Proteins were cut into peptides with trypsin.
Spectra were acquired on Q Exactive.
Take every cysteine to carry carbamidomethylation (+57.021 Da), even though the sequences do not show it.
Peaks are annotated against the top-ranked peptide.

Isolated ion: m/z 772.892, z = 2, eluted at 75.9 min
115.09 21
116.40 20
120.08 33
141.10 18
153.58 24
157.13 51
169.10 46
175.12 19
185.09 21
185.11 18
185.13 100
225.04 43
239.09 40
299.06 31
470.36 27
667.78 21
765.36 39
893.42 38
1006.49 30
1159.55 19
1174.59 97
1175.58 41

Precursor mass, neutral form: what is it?
The expression (m/z − 1.00728) × 2 evaluates to 1543.769 Da.

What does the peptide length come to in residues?
Its length is 13 residues.

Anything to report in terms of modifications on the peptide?
None to report.

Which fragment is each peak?
120.08 imm(F) | 141.10 internal PA-28 | 157.13 a2 | 169.10 internal PA | 175.12 y1 | 185.13 b2 | 765.36 y5 | 893.42 y6 | 1006.49 y7 | 1174.59 y9

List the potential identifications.
IAADPALQWEQFR
P(correct): 99%